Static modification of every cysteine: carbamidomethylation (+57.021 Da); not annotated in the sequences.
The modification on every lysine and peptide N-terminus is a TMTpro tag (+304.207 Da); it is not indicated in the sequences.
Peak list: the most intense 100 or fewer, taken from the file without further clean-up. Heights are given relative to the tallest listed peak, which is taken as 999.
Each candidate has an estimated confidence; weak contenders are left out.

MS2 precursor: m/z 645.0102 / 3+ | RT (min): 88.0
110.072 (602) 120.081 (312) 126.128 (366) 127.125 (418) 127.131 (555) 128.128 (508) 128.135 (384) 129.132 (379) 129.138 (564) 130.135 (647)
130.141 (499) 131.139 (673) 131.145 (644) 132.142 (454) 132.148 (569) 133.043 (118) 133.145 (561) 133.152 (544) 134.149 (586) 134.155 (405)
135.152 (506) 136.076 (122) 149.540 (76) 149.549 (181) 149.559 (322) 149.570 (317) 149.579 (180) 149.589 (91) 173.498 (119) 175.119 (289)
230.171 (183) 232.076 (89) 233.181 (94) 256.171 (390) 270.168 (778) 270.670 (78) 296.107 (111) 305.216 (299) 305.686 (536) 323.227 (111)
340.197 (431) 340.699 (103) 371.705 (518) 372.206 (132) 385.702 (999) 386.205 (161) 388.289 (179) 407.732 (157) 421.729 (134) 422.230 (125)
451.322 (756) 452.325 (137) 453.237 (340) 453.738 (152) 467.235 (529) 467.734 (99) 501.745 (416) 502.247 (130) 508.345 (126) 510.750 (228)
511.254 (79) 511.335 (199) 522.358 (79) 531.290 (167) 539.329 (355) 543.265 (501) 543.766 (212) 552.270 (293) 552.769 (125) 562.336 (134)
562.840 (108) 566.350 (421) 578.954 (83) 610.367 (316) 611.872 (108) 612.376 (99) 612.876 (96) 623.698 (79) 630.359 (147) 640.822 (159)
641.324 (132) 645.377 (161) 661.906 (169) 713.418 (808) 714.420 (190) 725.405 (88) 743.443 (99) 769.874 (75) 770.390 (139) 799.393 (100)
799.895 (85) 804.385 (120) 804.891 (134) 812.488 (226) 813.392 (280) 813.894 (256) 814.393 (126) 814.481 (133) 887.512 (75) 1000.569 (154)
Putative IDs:
1) PHACYSTVFDK (confidence 99%)
PTMs: only the fixed ones | Intensity explained: 68% | Backbone bonds with an ion: 9 of 10 | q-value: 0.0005 | Cleavage: one end was not made by the enzyme | Residues the ladder does not order: P1-H2
Fragment ions: 110.072 is H immonium; 120.081 is F immonium; 126.128 is reporter ion; 127.125 is reporter ion; 127.131 is reporter ion; 128.128 is reporter ion; 128.135 is reporter ion; 129.132 is reporter ion; 129.138 is reporter ion; 130.135 is reporter ion; 130.141 is reporter ion; 131.139 is reporter ion; 131.145 is reporter ion; 132.142 is reporter ion; 132.148 is reporter ion; 133.043 is C(cam) immonium; 133.145 is reporter ion; 133.152 is reporter ion; 134.149 is reporter ion; 134.155 is reporter ion; 135.152 is reporter ion; 136.076 is Y immonium; 232.076 is internal AC; 270.168 is b2^2; 270.670 is b2^2 iso1; 305.216 is tag ion; 305.686 is b3^2; 385.702 is b4^2; 386.205 is b4^2 iso1; 451.322 is y1; 452.325 is y1 iso1; 467.235 is b5^2; 467.734 is b5^2 iso1; 501.745 is b6-18^2; 502.247 is b6-18^2 iso1; 510.750 is b6^2; 511.254 is b6^2 iso1; 511.335 is a2; 539.329 is b2; 552.270 is b7-18^2; 552.769 is b7-18^2 iso1; 566.350 is y2; 610.367 is b3; 713.418 is y3; 714.420 is y3 iso1; 812.488 is y4; 1000.569 is y6

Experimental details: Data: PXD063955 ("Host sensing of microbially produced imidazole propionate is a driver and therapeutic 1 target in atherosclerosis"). The biological source of the sample is Mus musculus. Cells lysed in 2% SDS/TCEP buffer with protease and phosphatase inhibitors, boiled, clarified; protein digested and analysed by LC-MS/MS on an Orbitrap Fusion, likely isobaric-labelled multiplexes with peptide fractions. Peptides were produced with trypsin as the protease. MS/MS on Orbitrap Fusion, fragmentation by HCD.